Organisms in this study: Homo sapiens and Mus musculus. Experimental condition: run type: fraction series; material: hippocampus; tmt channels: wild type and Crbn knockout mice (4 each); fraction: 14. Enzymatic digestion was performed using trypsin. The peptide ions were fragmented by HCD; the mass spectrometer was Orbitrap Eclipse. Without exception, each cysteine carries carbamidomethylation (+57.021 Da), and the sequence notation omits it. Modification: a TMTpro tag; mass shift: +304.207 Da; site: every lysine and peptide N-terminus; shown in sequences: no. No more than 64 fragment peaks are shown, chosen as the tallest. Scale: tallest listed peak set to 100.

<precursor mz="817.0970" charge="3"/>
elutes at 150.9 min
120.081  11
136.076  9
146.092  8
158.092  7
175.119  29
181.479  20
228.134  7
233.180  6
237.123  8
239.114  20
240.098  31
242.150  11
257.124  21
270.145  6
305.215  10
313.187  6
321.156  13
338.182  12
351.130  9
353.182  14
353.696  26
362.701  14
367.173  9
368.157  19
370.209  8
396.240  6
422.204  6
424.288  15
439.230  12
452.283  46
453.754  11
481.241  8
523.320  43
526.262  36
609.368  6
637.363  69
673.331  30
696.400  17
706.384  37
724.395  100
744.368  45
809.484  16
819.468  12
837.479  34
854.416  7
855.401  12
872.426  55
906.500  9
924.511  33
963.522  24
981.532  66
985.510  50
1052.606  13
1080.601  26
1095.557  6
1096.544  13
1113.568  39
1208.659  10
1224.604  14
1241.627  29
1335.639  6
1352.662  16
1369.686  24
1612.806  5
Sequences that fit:
  FANSLSGVQQQLQAFSTYR (prob. 99%)
Mods: only the fixed ones
Chemical formula: C103[13C]7H170N28[15N]2O33
Intensity explained: 84%
Bond coverage: 18 of 18
Protein match: Spectrin beta chain, erythrocytic (Sptb, P15508)
Protein positions: 330-348
Species: Mus musculus
Precursor neutral mass: 2448.269 Da
Order not shown by the fragments: none
Peaks accounted for: 724.395: b4; 637.363: b3; 981.532: b7; 872.426: y7; 985.510: y8; 452.283: b1; 744.368: y6; 523.320: b2; 1113.568: y9; 706.384: b4-H2O; 526.262: y4; 837.479: b5; 924.511: b6; 673.331: y5; 175.119: y1; 1241.627: y10; 1080.601: b8; 1369.686: y11; 963.522: b7-H2O; 257.124: QQ internal; 696.400: a4; 1352.662: y11-NH3; 809.484: a5; 424.288: a1; 1224.604: y10-NH3; 1096.544: y9-NH3; 321.156: y2-NH3; 1052.606: a8; 855.401: y7-NH3; 439.230: y3; 338.182: y2; 819.468: b5-H2O; 242.150: QL internal; 120.081: imm. F; 1208.659: b9; 305.215: whole tag; 136.076: imm. Y; 906.500: b6-H2O; 370.209: QQL internal; 228.134: VQ internal; 158.092: y1-NH3; 854.416: y7-H2O; 609.368: a3; 422.204: y3-NH3; 313.187: LQA internal; 1095.557: y9-H2O; 1612.806: y14